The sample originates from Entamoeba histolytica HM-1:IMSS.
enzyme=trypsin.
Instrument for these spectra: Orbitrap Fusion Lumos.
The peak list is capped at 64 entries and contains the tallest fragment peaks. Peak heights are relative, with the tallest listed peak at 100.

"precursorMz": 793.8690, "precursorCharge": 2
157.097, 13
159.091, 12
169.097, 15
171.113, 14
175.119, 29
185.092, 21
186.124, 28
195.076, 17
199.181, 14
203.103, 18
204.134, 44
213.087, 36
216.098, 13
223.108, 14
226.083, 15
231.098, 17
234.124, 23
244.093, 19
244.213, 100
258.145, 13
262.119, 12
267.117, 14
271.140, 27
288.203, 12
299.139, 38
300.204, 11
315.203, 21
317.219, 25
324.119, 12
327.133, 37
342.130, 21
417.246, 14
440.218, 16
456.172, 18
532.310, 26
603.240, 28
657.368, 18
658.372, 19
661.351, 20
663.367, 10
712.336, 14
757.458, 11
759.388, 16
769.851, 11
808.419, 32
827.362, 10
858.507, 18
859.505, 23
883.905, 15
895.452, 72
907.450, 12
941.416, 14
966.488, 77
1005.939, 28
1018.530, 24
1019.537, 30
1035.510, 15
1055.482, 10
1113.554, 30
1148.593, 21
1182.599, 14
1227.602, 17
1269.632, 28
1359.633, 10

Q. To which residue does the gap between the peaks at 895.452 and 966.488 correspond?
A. Subtraction gives 71.036, which matches the residue mass of alanine (A) (71.037).

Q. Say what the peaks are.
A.
186.124	y2-H2O
203.103	a2
204.134	y2
213.087	b2-H2O
231.098	b2
317.219	y3
342.130	b3-H2O
456.172	b4-H2O
532.310	y5
603.240	b5-H2O
661.351	y6
808.419	y7
895.452	y8
966.488	y9
1113.554	y10
1227.602	y11

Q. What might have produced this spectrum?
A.
1. ETENFASFESQIGK [99%]
Likely co-fragmented peptide: YYLLQESVNYPAK (2+, m/z 794.41): y3 315.203, b2 327.133, b3 440.218, y8 907.450, y9 1035.510, y10 1148.593